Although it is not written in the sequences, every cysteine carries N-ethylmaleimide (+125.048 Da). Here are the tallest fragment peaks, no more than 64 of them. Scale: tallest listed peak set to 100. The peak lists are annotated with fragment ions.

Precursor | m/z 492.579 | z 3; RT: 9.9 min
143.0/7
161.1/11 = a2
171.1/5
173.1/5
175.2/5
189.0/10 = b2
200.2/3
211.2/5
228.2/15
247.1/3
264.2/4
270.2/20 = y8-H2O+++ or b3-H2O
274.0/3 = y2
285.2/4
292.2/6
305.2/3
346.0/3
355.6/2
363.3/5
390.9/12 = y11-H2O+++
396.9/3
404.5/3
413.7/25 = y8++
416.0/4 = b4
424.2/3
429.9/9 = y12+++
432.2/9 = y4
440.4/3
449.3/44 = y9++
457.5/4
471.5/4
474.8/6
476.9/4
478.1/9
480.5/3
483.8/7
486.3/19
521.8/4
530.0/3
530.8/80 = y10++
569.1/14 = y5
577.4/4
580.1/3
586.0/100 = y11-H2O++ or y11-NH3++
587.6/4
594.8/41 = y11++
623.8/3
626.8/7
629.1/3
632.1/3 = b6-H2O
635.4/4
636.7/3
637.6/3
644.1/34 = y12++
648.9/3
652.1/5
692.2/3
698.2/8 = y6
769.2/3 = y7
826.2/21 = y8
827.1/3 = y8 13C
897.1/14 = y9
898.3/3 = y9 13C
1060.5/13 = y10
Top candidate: STVQYAGAEHSAVR
Confidence in the match: high, 99%
Modifications: none; Monoisotopic mass: 1474.7165 Da; Cleavages seen: 10 of 13; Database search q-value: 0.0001; Observed mass: 1474.715 Da; Stretches of unproven order: S1-T2, S11-A12, V13-R14

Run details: Cleavage enzyme: trypsin. How were the spectra acquired? On Orbitrap Fusion Lumos, using HCD. Fragments were measured at unit resolution, so match them within 0.5 m/z.